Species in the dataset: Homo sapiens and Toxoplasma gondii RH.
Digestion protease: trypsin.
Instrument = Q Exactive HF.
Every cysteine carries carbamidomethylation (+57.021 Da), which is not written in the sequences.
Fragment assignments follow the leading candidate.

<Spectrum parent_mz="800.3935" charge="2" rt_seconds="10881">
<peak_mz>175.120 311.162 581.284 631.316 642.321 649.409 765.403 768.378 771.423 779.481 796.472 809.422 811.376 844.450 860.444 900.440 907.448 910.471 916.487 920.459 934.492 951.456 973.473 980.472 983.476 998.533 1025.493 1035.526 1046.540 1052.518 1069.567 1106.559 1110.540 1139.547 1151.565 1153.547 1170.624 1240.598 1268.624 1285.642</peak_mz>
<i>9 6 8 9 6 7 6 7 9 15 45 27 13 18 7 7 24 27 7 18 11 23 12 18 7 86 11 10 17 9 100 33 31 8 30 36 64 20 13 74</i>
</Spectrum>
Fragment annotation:
175.12 → y_1
649.41 → y_5
796.47 → y_6
998.53 → y_8
1069.57 → y_9
1170.62 → y_10
1268.62 → y_11-NH3
1285.64 → y_11
Top candidate: GEQDTASDFFILTR [highly likely]
Error: +9.2 ppm
Backbone bonds with an ion: 7 of 13
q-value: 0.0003
Taxon: Toxoplasma gondii
Precursor neutral mass: 1598.772 Da